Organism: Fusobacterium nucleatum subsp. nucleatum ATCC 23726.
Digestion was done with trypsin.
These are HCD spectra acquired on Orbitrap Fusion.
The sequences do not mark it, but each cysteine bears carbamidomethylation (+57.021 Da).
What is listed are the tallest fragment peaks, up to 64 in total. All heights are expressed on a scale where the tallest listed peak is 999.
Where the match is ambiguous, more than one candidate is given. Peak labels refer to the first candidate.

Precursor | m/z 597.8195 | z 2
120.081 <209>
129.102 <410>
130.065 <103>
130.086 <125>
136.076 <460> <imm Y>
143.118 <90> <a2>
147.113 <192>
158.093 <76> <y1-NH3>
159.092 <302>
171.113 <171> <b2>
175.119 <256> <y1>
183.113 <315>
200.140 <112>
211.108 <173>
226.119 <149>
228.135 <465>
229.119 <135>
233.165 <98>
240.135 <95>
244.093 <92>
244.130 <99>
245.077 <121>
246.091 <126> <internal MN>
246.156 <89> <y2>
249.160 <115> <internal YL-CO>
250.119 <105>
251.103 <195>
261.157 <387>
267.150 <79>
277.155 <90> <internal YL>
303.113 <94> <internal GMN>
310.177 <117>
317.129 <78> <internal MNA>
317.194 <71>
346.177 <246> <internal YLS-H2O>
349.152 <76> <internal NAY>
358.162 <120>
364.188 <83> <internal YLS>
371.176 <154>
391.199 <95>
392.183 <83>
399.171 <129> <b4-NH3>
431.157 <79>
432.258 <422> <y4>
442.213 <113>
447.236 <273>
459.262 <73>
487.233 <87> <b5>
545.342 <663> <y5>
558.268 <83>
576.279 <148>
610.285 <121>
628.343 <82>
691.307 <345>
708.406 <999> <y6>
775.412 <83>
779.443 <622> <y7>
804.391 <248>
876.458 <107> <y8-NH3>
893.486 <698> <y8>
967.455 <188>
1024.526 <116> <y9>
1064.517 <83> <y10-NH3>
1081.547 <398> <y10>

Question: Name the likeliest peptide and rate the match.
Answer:
#1 LGMNAYLSVAR (confident, 99%)

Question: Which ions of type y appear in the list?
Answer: y1, y2, y4, y5, y6, y7, y8, y9 and y10.

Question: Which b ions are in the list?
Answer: b2 and b5.

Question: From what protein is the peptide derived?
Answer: Probable cytosol aminopeptidase (pepA, Q8RHT8), residues 206 to 216.

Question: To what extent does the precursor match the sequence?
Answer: By calculation the m/z is 597.8186, which means an error of +1.5 ppm.